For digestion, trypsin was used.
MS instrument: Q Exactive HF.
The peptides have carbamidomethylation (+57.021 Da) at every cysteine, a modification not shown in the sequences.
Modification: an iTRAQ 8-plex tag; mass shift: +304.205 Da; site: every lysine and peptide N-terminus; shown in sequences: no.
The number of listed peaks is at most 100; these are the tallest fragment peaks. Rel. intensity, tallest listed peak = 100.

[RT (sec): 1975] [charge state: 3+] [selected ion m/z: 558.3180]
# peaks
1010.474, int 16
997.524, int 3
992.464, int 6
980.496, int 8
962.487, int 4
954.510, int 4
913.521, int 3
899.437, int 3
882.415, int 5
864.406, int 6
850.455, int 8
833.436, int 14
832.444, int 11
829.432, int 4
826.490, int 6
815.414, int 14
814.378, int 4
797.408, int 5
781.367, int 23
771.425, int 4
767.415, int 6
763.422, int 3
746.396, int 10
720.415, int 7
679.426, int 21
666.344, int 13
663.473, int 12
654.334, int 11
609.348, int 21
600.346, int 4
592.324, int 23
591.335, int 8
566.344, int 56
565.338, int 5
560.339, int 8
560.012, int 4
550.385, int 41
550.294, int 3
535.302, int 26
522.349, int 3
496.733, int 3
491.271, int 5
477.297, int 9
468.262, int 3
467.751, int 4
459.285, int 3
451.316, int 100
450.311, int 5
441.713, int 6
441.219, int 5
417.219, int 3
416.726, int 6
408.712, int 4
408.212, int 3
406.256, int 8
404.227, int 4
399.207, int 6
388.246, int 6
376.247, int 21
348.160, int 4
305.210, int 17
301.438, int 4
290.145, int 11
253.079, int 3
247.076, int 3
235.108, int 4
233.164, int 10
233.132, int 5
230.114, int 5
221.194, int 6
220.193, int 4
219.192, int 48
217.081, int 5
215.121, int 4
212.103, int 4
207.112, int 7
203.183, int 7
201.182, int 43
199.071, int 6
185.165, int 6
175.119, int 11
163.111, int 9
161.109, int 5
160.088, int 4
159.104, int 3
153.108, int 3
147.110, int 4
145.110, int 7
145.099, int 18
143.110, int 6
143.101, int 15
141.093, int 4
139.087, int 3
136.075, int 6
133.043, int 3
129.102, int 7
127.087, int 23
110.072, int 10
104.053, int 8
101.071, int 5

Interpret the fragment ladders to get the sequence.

The neutral mass is 1671.932 Da for the 3+ precursor at m/z 558.3180.

From a start of water plus a proton (19.018), the y ions read from the C-terminal end:
y1 451.316: +432.298 = K(+304.21)
y2 550.385: +99.069 = V
y3 663.473: +113.088 = L/I
Spacing between the final y ion and MH+: 1009.47 = an unassigned stretch

b-ion series, N-terminus onward, starting at 1.007 (a proton):
b1 406.256: +405.249 = T with the terminal +304.21
b2 535.302: +129.046 = E
b3 666.344: +131.042 = M
b4 781.367: +115.023 = D
b5 882.415: +101.048 = T
b6 1010.474: +128.059 = Q
MH+ - H2O - last b ion: 644.45 = an unassigned stretch

The peptide that matches is TEMDTQLVK, with a calculated mass of 1671.933 Da. Telling L from I takes more than these masses.

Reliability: very high
Explained peaks:
mz,ion
451.316,y1
550.385,y2
663.473,y3
406.256,b1
535.302,b2
666.344,b3
781.367,b4
882.415,b5
1010.474,b6
864.406,b5-H2O
992.464,b6-H2O
101.071,imm(Q)
104.053,imm(M)
305.210,whole tag